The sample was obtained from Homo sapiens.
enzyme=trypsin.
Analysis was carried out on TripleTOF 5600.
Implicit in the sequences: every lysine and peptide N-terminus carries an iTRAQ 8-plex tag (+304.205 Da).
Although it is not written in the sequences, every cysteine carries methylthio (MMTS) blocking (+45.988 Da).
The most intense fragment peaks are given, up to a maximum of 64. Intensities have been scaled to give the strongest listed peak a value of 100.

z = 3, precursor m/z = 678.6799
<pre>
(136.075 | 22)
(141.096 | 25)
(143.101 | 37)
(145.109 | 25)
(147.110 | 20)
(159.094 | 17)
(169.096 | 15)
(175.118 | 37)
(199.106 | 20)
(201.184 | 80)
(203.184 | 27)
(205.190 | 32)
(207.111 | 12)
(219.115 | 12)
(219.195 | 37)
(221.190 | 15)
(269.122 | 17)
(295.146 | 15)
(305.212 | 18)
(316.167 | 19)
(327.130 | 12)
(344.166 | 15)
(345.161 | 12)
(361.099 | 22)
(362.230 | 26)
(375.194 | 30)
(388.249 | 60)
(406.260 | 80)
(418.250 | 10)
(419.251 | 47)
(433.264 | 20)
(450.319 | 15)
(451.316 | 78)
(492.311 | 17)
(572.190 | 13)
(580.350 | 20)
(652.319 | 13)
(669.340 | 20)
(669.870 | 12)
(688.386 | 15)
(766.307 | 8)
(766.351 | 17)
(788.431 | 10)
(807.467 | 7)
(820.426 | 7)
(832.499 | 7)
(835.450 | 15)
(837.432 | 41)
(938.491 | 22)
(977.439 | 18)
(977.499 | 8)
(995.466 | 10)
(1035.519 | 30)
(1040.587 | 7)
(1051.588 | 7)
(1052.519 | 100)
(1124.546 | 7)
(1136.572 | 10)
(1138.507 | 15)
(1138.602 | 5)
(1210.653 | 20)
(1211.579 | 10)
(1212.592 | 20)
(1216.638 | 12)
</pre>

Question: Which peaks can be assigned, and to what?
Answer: intact tag at 305.212, b1 at 406.260, y1 at 451.316, y2 at 580.350, b3 at 652.319, b4 at 766.351, y4-17 at 788.431, b7-18 at 977.439, b7 at 995.466

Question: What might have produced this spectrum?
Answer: {"TPCNAGTFSQPEK": 0.99}

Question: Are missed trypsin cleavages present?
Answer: Missed sites: 0.

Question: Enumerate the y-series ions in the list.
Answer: y1 and y2.